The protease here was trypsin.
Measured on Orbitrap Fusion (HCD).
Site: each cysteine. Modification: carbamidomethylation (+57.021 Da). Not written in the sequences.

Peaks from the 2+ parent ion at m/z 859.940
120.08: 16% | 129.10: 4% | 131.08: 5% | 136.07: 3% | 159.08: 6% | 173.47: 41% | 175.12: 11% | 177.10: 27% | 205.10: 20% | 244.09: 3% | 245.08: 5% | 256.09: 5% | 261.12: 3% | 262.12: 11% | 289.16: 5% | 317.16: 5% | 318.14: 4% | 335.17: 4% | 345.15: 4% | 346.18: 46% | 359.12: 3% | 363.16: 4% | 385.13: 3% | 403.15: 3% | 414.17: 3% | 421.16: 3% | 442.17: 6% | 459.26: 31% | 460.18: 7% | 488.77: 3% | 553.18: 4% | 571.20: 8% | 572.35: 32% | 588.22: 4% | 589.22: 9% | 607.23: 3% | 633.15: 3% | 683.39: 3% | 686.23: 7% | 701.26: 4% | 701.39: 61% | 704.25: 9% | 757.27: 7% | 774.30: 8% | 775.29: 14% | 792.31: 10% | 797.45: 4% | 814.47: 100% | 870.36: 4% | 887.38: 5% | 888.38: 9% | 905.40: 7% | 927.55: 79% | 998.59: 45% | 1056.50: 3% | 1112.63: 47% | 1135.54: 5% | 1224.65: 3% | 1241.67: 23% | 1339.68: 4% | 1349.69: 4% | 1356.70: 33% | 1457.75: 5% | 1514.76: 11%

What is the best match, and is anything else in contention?
GFGTDENAIIELLGNR, 0.99

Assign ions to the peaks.
y(1) = 175.12 | y(2) = 289.16 | y(3) = 346.18 | y(4) = 459.26 | y(5) = 572.35 | y(6) = 701.39 | y(7) = 814.47 | y(8) = 927.55 | y(9) = 998.59 | y(10) = 1112.63 | y(11) = 1241.67 | y(12) = 1356.70 | y(13) = 1457.75 | y(14) = 1514.76 | b(2) = 205.10 | b(3) = 262.12 | b(4) = 363.16 | b(6) = 607.23 | b(8) = 792.31 | b(9) = 905.40 | y(7)-NH3 = 797.45 | y(11)-NH3 = 1224.65 | y(12)-NH3 = 1339.68 | b(4)-H2O = 345.15 | b(5)-H2O = 460.18 | b(6)-H2O = 589.22 | b(7)-NH3 = 704.25 | b(8)-H2O = 774.30 | b(8)-NH3 = 775.29 | b(9)-H2O = 887.38 | a(2) = 177.10 | a(4) = 335.17 | internal GT-CO = 131.08 | internal GT = 159.08 | internal EN = 244.09 | internal DE = 245.08 | internal DEN = 359.12 | internal FGTD = 421.16 | Imm-F = 120.08

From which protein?
Annexin (ROHU_035313, A0A498LL74), residues 190 to 205 (shared; other genes: 1).

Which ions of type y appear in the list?
y1, y2, y3, y4, y5, y6, y7, y8, y9, y10, y11, y12, y13 and y14.

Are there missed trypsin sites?
Zero.

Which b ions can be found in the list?
b2, b3, b4, b6, b8 and b9.